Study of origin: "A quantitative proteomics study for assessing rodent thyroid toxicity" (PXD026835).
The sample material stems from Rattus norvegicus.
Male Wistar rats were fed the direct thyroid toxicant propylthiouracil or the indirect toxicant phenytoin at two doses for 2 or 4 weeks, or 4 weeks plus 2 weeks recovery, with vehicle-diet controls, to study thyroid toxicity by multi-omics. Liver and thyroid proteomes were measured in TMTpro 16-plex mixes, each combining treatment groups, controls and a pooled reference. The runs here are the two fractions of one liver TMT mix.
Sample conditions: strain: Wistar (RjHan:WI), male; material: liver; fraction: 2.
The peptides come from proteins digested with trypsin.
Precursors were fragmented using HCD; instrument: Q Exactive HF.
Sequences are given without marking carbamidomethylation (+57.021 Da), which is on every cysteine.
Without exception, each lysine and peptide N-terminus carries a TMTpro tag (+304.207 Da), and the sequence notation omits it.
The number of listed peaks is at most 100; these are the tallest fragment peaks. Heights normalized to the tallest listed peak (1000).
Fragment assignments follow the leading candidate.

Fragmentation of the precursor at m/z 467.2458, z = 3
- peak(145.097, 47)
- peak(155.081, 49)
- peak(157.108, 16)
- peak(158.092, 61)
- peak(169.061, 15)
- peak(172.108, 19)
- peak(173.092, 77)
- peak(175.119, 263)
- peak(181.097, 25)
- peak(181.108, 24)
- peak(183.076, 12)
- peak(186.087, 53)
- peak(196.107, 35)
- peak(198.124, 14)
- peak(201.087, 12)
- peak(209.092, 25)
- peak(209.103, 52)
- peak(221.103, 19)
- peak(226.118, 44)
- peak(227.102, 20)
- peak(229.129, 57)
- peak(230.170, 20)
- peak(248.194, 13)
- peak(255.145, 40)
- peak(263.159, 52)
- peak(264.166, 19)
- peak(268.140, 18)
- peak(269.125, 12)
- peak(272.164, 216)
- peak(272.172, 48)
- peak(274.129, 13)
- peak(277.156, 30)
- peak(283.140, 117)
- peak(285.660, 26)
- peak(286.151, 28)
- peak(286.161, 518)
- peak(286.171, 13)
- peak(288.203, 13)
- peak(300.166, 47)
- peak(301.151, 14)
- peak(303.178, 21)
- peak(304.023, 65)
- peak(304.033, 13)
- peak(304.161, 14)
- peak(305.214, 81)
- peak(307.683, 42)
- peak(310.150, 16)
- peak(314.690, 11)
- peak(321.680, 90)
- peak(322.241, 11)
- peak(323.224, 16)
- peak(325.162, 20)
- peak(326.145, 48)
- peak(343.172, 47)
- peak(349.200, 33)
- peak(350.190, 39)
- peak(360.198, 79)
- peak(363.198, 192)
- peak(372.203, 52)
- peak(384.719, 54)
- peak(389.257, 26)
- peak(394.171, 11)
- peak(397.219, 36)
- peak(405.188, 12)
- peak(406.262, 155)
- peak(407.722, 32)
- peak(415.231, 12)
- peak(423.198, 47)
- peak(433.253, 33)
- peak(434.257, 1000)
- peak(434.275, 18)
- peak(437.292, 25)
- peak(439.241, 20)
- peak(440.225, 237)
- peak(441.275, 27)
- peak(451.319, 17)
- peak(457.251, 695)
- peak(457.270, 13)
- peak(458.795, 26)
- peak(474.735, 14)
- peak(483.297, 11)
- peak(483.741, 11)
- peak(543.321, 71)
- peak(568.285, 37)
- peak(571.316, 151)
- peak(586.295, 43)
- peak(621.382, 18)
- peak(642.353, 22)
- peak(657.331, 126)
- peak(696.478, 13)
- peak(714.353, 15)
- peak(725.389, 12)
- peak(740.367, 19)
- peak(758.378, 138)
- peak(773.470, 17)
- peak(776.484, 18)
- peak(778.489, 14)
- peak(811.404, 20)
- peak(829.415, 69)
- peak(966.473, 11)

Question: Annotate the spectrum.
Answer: [(175.119, "y1 +R"), (303.178, "y2 +Q"), (360.198, "y3 +G"), (457.251, "y4 +P"), (229.129, "y4++"), (586.295, "y5 +E"), (657.331, "y6 +A"), (758.378, "y7 +T"), (829.415, "y8 +A"), (966.473, "y9 +H"), (483.741, "y9++"), (434.257, "b1 +E"), (571.316, "b2 +H"), (286.161, "b2++"), (642.353, "b3 +A"), (321.680, "b3++"), (372.203, "b4++ +T"), (407.722, "b5++ +A"), (157.108, "y1-H2O"), (158.092, "y1-NH3"), (286.151, "y2-NH3"), (343.172, "y3-NH3"), (439.241, "y4-H2O"), (440.225, "y4-NH3"), (568.285, "y5-H2O"), (740.367, "y7-H2O"), (811.404, "y8-H2O"), (474.735, "y9-H2O++"), (277.156, "b2-H2O++"), (725.389, "b4-H2O"), (363.198, "b4-H2O++"), (406.262, "a1"), (543.321, "a2"), (145.097, "int. AT-CO"), (155.081, "int. PG"), (173.092, "int. AT"), (181.108, "int. HA-CO"), (183.076, "int. AE-H2O"), (186.087, "int. GQ"), (201.087, "int. AE"), (209.092, "int. EP-H2O"), (209.103, "int. HA"), (227.102, "int. EP"), (283.140, "int. PGQ"), (310.150, "int. HAT"), (305.214, "intact tag")]

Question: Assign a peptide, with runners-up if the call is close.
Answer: {"EHATAEPGQR": "high, 99%"}